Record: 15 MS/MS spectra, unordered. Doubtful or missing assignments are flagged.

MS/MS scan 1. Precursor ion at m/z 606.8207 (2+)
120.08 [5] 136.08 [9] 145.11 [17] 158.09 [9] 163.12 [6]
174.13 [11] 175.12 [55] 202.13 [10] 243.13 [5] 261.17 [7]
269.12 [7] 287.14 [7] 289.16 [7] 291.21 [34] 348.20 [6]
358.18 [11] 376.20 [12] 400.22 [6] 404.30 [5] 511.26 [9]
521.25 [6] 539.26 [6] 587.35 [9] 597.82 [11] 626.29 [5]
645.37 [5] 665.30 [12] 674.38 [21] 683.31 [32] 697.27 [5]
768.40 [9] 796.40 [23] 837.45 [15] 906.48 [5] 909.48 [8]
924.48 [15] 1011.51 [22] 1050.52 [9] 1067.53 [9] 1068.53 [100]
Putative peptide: (+144.10)-GSSYSGLLER
Confidence in the match: very strong
Modified residues: an iTRAQ 4-plex tag on the N-terminus | Calculated mass: 1211.6268 Da | Precursor error: +0.0 ppm | Share of listed intensity explained: 66% | Cleavages seen: 9 of 9 | Order not fixed by the main ion series: none
Ions assigned: immonium Y at 136.08; tag ion at 145.11; y1-NH3 at 158.09; a1 at 174.13; y1 at 175.12; b1 at 202.13; int LE at 243.13; a2 at 261.17; y2-NH3 at 287.14; b2 at 289.16; a3 at 348.20; b3-H2O at 358.18; b3 at 376.20; y3-NH3 at 400.22; a4 at 511.26; b4-H2O at 521.25; b4 at 539.26; y5 at 587.35; precursor-H2O++ at 597.82; b5 at 626.29; b6-H2O at 665.30; y6 at 674.38; b6 at 683.31; a7 at 768.40; b7 at 796.40; y7 at 837.45; b8 at 909.48; y8 at 924.48; y9 at 1011.51

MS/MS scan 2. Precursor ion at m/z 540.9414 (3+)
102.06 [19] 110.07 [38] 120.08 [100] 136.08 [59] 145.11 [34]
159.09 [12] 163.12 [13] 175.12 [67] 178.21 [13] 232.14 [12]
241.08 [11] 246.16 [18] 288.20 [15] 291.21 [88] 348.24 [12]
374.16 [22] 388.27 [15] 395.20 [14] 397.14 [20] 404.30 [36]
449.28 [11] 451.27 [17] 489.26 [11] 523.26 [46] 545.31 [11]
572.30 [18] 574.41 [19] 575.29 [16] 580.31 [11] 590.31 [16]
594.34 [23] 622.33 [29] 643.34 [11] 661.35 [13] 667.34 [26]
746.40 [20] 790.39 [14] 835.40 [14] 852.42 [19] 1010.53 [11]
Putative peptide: (+144.10)-YGTGVFGQSEYLR
Confidence in the match: very strong
Modified residues: an iTRAQ 4-plex tag on the N-terminus | Calculated mass: 1619.8066 Da | Precursor error: -2.6 ppm | Share of listed intensity explained: 49% | Cleavages seen: 8 of 12 | Order not fixed by the main ion series: Y1-G4, G7-Q8
Ions assigned: immonium E at 102.06; immonium F at 120.08; immonium Y at 136.08; tag ion at 145.11; y1 at 175.12; y2 at 288.20; y3 at 451.27; b4 at 523.26; y4 at 580.31; a5 at 594.34; b5 at 622.33; y5 at 667.34; y7-NH3 at 835.40; y7 at 852.42

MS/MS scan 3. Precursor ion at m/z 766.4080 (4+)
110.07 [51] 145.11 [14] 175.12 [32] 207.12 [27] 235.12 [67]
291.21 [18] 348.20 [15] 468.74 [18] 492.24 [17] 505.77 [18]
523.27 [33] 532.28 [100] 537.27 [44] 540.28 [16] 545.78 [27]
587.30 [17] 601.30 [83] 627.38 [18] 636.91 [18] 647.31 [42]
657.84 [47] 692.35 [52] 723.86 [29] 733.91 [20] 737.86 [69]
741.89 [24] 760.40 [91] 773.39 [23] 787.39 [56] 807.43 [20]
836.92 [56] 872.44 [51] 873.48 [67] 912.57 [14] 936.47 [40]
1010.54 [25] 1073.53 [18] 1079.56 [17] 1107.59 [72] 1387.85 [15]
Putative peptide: (+144.10)-K(+144.10)TC(+57.02)EEHQLC(+57.02)VVAVLPHILDTGAAGR
Confidence in the match: very strong
Modified residues: an iTRAQ 4-plex tag on the N-terminus, an iTRAQ 4-plex tag on K1, carbamidomethylation on C3 and carbamidomethylation on C9 | Calculated mass: 3061.6045 Da | Precursor error: -0.5 ppm | Share of listed intensity explained: 79% | Cleavages seen: 16 of 24 | Order not fixed by the main ion series: K1-E4, V13-L14, T20-G24
Ions assigned: immonium H at 110.07; tag ion at 145.11; y1 at 175.12; int PH-CO at 207.12; int PH at 235.12; int LPH at 348.20; b5++ at 468.74; b9+++ at 492.24; y10++ at 505.77; y6 at 532.28; b6++ at 537.27; y11-NH3++ at 545.78; b7++ at 601.30; y7 at 647.31; b8++ at 657.84; b9++ at 737.86; y8 at 760.40; b10++ at 787.39; b4 at 807.43; b11++ at 836.92; b12++ at 872.44; y9 at 873.48; b5 at 936.47; y10 at 1010.54; b6 at 1073.53; y11 at 1107.59

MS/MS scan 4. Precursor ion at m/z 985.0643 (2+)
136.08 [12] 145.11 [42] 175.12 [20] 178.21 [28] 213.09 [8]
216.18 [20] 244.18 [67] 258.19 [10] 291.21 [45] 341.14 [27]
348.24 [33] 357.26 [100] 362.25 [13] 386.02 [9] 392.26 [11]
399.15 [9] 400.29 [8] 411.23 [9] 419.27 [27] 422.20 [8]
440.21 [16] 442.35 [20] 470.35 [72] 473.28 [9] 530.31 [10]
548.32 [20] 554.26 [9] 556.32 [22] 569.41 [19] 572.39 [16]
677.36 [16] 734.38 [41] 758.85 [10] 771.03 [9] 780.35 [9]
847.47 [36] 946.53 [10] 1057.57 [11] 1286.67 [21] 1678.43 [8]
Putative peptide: (+144.10)-VIIVNPDQVLGEEAGK(+144.10)
Confidence in the match: very strong
Modified residues: an iTRAQ 4-plex tag on the N-terminus and an iTRAQ 4-plex tag on K16 | Calculated mass: 1968.1135 Da | Precursor error: +0.3 ppm | Share of listed intensity explained: 74% | Cleavages seen: 13 of 15 | Order not fixed by the main ion series: P6-Q8
Ions assigned: tag ion at 145.11; int PD at 213.09; a1 at 216.18; b1 at 244.18; y1 at 291.21; int PDQ at 341.14; y2 at 348.24; b2 at 357.26; y3 at 419.27; int PDQV at 440.21; a3 at 442.35; b3 at 470.35; y4-H2O at 530.31; y4 at 548.32; b4 at 569.41; y5 at 677.36; y6 at 734.38; y7 at 847.47; y8 at 946.53; y9-NH3 at 1057.57; y11 at 1286.67

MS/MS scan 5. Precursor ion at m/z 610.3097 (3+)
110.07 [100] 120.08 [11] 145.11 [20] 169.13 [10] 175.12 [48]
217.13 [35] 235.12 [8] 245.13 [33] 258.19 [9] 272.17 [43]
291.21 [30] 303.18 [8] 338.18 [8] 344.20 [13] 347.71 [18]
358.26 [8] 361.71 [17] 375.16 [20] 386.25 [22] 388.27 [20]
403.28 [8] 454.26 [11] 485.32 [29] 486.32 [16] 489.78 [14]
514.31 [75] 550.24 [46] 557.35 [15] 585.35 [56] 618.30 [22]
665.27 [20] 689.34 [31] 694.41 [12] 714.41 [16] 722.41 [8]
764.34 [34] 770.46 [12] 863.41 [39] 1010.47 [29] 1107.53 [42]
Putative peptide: (+144.10)-LGAQAHPFVVDC(+57.02)SQR
Confidence in the match: very strong
Modified residues: an iTRAQ 4-plex tag on the N-terminus and carbamidomethylation on C12 | Calculated mass: 1827.9172 Da | Precursor error: -5.4 ppm | Share of listed intensity explained: 71% | Cleavages seen: 12 of 14 | Order not fixed by the main ion series: G2-A3, C12-S13
Ions assigned: immonium H at 110.07; immonium F at 120.08; tag ion at 145.11; y1 at 175.12; int PF-CO at 217.13; int HP at 235.12; int PF at 245.13; b1 at 258.19; y2 at 303.18; int PFV at 344.20; a3 at 358.26; b6++ at 361.71; b3 at 386.25; a4 at 486.32; b4 at 514.31; y4 at 550.24; a5 at 557.35; b5 at 585.35; y5 at 665.27; a6 at 694.41; b6 at 722.41; y6 at 764.34; y7 at 863.41; y8 at 1010.47; y9 at 1107.53

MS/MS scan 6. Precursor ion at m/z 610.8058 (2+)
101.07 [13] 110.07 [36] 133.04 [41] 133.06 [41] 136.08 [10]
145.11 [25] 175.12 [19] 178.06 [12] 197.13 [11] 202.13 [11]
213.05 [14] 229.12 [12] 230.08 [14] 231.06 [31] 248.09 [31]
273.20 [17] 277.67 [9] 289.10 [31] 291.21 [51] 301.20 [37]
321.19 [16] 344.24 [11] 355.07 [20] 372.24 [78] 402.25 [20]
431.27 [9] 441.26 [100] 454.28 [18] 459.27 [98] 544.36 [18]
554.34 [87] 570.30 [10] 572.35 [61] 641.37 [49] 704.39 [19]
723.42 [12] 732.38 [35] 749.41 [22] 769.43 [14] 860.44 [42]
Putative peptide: (+144.10)-GVASLC(+57.02)QLDN
Confidence in the match: very strong
Modified residues: an iTRAQ 4-plex tag on the N-terminus and carbamidomethylation on C6 | Calculated mass: 1219.5989 Da | Precursor error: -1.5 ppm | Share of listed intensity explained: 71% | Cleavages seen: 9 of 9 | Order not fixed by the main ion series: none
Ions assigned: immonium Q at 101.07; immonium C(cam) at 133.04; y1 at 133.06; tag ion at 145.11; b1 at 202.13; int LD at 229.12; y2-H2O at 230.08; y2-NH3 at 231.06; y2 at 248.09; a2 at 273.20; int C(+57.02)Q at 289.10; b2 at 301.20; a3 at 344.24; b3 at 372.24; a4 at 431.27; b4-H2O at 441.26; b4 at 459.27; a5 at 544.36; b5-H2O at 554.34; b5 at 572.35; a6 at 704.39; b6 at 732.38; b7 at 860.44

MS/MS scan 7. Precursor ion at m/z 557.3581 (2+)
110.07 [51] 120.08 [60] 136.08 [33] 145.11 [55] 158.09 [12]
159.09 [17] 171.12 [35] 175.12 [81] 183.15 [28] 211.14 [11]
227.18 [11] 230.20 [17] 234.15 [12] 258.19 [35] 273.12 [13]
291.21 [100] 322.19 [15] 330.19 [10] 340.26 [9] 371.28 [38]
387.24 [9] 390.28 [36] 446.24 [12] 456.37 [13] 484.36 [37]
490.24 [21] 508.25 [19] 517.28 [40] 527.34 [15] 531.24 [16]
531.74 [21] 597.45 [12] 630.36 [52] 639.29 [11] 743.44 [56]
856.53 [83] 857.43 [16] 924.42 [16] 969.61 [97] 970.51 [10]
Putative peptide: (+144.10)-LLLLAGVDR
Confidence in the match: very strong
Modified residues: an iTRAQ 4-plex tag on the N-terminus | Calculated mass: 1112.7039 Da | Precursor error: -2.0 ppm | Share of listed intensity explained: 47% | Cleavages seen: 6 of 8 | Order not fixed by the main ion series: G6-D8
Ions assigned: tag ion at 145.11; y1-NH3 at 158.09; y1 at 175.12; int LL at 227.18; a1 at 230.20; b1 at 258.19; y2-NH3 at 273.12; int LLL at 340.26; b2 at 371.28; y4 at 446.24; a3 at 456.37; b3 at 484.36; y5 at 517.28; b4 at 597.45; y6 at 630.36; y7 at 743.44; y8 at 856.53

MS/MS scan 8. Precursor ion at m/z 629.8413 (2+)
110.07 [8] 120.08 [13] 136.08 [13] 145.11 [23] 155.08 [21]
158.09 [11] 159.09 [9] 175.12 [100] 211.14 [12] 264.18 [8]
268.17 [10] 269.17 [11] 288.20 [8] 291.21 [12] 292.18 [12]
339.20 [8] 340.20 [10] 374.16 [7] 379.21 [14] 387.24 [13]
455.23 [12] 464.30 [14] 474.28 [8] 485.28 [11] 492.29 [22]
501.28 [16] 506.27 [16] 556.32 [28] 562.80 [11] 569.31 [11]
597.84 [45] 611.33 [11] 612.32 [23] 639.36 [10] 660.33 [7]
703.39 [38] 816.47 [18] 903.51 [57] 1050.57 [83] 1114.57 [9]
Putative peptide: (+144.10)-FSLFAGGM(+15.99)LR
Confidence in the match: very strong
Modified residues: an iTRAQ 4-plex tag on the N-terminus and oxidation on M8 | Calculated mass: 1257.6662 Da | Precursor error: +1.5 ppm | Share of listed intensity explained: 57% | Cleavages seen: 6 of 9 | Order not fixed by the main ion series: A5-M8
Ions assigned: immonium F at 120.08; tag ion at 145.11; y1-NH3 at 158.09; y1 at 175.12; a1 at 264.18; y2 at 288.20; b1 at 292.18; b2 at 379.21; a3 at 464.30; b3-H2O at 474.28; y5-CH4SO at 485.28; b3 at 492.29; y6-CH4SO at 556.32; precursor-CH4SO++ at 597.84; b4 at 639.36; y7-CH4SO at 703.39; y8-CH4SO at 816.47; y9-CH4SO at 903.51

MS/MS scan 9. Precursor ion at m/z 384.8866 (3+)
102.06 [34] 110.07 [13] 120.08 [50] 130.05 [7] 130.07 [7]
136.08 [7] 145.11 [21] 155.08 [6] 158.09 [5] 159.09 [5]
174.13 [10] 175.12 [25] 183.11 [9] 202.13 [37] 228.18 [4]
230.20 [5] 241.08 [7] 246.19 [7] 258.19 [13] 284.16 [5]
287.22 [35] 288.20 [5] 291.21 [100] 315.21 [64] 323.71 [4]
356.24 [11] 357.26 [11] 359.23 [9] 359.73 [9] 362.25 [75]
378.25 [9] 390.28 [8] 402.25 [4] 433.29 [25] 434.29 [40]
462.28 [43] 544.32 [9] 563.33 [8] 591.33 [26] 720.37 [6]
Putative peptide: (+144.10)-GLFEEAAK(+144.10)
Confidence in the match: very strong
Modified residues: an iTRAQ 4-plex tag on the N-terminus and an iTRAQ 4-plex tag on K8 | Calculated mass: 1151.6430 Da | Precursor error: -4.4 ppm | Share of listed intensity explained: 75% | Cleavages seen: 7 of 7 | Order not fixed by the main ion series: none
Ions assigned: immonium E at 102.06; immonium F at 120.08; tag ion at 145.11; a1 at 174.13; b1 at 202.13; a2 at 287.22; y1 at 291.21; b2 at 315.21; y2 at 362.25; y3 at 433.29; a3 at 434.29; b3 at 462.28; y4-H2O at 544.32; a4 at 563.33; b4 at 591.33; b5 at 720.37

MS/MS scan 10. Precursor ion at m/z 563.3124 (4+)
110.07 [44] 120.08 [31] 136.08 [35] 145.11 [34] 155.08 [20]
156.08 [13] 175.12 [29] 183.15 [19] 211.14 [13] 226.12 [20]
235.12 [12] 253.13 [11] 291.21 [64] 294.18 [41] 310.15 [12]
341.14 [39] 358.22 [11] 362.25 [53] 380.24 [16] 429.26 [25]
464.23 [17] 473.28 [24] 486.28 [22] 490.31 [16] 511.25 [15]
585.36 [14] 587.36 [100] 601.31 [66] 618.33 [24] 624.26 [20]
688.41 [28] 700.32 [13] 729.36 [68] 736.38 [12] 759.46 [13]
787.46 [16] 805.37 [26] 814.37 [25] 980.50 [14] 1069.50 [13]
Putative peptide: (+144.10)-VNAGDQPGADLGPLITPQAK(+144.10)
Confidence in the match: very strong
Modified residues: an iTRAQ 4-plex tag on the N-terminus and an iTRAQ 4-plex tag on K20 | Calculated mass: 2249.2259 Da | Precursor error: -2.4 ppm | Share of listed intensity explained: 63% | Cleavages seen: 11 of 19 | Order not fixed by the main ion series: V1-N2, P7-D10, L11-I15
Ions assigned: tag ion at 145.11; int PG at 155.08; int PL-CO at 183.15; int PL at 211.14; int QP at 226.12; y1 at 291.21; y4++ at 294.18; int DQP at 341.14; b2 at 358.22; y2 at 362.25; b3 at 429.26; y3-NH3 at 473.28; b4 at 486.28; y3 at 490.31; int PGADLG at 511.25; y4 at 587.36; b5 at 601.31; y5 at 688.41; b6 at 729.36; b10 at 1069.50

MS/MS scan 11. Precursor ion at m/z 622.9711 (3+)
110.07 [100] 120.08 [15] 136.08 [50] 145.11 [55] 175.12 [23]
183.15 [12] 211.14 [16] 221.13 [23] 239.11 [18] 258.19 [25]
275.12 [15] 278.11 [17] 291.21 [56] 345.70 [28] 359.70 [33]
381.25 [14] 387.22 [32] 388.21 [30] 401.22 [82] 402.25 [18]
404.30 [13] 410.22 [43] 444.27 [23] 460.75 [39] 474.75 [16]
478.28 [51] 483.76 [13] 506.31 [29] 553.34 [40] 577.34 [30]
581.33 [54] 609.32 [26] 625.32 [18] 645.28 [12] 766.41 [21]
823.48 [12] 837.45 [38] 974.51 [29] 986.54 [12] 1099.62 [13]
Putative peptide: (+144.10)-FSVMYNEQM(+15.99)ASQK(+144.10)
Confidence in the match: weak
Alternative assignments: (+144.10)-FSVM(+15.99)YNEQMASQK(+144.10) [very weak]
Ions assigned for the first candidate: immonium F at 120.08; immonium Y at 136.08; tag ion at 145.11; y1 at 291.21; y2-NH3 at 402.25; b3 at 478.28; y3 at 506.31; y4 at 577.34; b4 at 609.32

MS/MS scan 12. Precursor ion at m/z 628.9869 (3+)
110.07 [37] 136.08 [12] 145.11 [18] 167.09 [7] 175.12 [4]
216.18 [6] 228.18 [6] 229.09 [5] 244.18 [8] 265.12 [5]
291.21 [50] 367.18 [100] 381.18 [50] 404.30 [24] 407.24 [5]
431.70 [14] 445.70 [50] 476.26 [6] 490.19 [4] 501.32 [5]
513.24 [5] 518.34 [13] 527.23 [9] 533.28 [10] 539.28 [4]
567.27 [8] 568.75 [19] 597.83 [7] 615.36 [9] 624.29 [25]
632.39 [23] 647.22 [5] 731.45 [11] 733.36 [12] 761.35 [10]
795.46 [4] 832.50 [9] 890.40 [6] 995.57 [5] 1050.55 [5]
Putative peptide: (+144.10)-VYC(+57.02)GHEYTVNNLK(+144.10)
Confidence in the match: very strong
Modified residues: an iTRAQ 4-plex tag on the N-terminus, carbamidomethylation on C3 and an iTRAQ 4-plex tag on K13 | Calculated mass: 1883.9444 Da | Precursor error: -2.9 ppm | Share of listed intensity explained: 71% | Cleavages seen: 12 of 12 | Order not fixed by the main ion series: none
Ions assigned: immonium H at 110.07; immonium Y at 136.08; tag ion at 145.11; a1 at 216.18; int NN at 229.09; b1 at 244.18; int YT at 265.12; y1 at 291.21; b5++ at 381.18; y2 at 404.30; b2 at 407.24; b6++ at 445.70; y3-NH3 at 501.32; y3 at 518.34; b7++ at 527.23; a3 at 539.28; b3 at 567.27; b8-H2O++ at 568.75; y4-NH3 at 615.36; b4 at 624.29; y4 at 632.39; y5 at 731.45; a5 at 733.36; b5 at 761.35; y6 at 832.50; b6 at 890.40; y7 at 995.57

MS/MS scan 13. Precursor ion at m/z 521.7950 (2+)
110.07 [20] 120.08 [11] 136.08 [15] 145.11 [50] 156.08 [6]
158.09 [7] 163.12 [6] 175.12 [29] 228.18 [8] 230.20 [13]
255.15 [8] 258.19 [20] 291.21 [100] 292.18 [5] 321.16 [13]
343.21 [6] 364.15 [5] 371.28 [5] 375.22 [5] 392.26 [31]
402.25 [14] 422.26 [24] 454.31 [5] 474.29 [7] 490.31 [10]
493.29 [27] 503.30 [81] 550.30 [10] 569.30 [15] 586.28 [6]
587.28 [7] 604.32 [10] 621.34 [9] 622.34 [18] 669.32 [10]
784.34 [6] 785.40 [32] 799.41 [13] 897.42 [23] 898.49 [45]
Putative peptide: (+144.10)-VMVPEAPR
Confidence in the match: strong
Modified residues: an iTRAQ 4-plex tag on the N-terminus | Calculated mass: 1041.5763 Da | Precursor error: -0.8 ppm | Share of listed intensity explained: 19% | Cleavages seen: 5 of 7 | Order not fixed by the main ion series: P4-E5, A6-P7
Ions assigned: tag ion at 145.11; y1-NH3 at 158.09; y1 at 175.12; y2-NH3 at 255.15; y3 at 343.21; b2 at 375.22; b3 at 474.29; y5 at 569.30; y7 at 799.41

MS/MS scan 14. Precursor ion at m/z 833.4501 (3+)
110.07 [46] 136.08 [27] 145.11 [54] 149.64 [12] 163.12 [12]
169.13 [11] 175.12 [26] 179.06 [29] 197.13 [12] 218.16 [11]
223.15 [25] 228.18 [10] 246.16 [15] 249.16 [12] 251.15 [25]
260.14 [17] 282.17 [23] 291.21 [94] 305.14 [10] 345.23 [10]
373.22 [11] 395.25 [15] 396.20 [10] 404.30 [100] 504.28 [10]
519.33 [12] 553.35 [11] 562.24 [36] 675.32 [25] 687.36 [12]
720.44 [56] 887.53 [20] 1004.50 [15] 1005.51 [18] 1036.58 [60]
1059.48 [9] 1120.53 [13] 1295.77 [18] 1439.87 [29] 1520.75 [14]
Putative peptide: (+144.10)-HLYEAGEDPVLSRPATVDLK(+144.10)
Confidence in the match: strong
Modified residues: an iTRAQ 4-plex tag on the N-terminus and an iTRAQ 4-plex tag on K20 | Calculated mass: 2497.3420 Da | Precursor error: -5.4 ppm | Share of listed intensity explained: 54% | Cleavages seen: 8 of 19 | Order not fixed by the main ion series: Y3-E4, A5-D8, P9-R13, P14-V17
Ions assigned: immonium H at 110.07; immonium Y at 136.08; tag ion at 145.11; int PV-CO at 169.13; int PV at 197.13; b1 at 282.17; y1 at 291.21; b2 at 395.25; y2 at 404.30; y3 at 519.33; int PVLSR at 553.35; b4 at 687.36; y12++ at 720.44; y7 at 887.53; b8 at 1059.48; y12 at 1439.87

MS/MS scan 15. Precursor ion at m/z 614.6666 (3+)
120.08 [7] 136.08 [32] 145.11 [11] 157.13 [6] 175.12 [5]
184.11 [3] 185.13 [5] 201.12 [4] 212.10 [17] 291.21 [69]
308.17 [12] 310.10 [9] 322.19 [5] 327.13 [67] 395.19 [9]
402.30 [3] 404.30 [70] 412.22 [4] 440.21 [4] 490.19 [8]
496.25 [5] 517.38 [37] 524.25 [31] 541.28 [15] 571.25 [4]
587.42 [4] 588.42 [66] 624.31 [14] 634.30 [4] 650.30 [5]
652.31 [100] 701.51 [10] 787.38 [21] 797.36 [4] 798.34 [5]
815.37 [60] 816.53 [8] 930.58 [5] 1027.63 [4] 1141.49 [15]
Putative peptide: (+144.10)-YSEQYPNDIALLK(+144.10)
Confidence in the match: very strong
Modified residues: an iTRAQ 4-plex tag on the N-terminus and an iTRAQ 4-plex tag on K13 | Calculated mass: 1840.9814 Da | Precursor error: -1.9 ppm | Share of listed intensity explained: 90% | Cleavages seen: 11 of 12 | Order not fixed by the main ion series: S2-E3
Ions assigned: immonium Y at 136.08; tag ion at 145.11; int IA-CO at 157.13; int PN-CO at 184.11; int IA at 185.13; int PN at 212.10; y1 at 291.21; b1 at 308.17; int PND at 327.13; y2 at 404.30; int PNDI at 440.21; int YPND at 490.19; a3 at 496.25; y3 at 517.38; b3 at 524.25; y4 at 588.42; a4 at 624.31; b4-H2O at 634.30; b4 at 652.31; y5 at 701.51; a5 at 787.38; b5-H2O at 797.36; b5-NH3 at 798.34; b5 at 815.37; y6 at 816.53; y7 at 930.58; y8 at 1027.63; b8 at 1141.49

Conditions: The specimen is from Mus musculus. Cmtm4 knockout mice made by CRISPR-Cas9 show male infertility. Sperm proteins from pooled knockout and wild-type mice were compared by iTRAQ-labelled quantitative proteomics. Experimental condition: material: sperm; itraq mix: Cmtm4 knockout and wild type. Proteolysis was carried out with trypsin. The measurements were made on Q Exactive.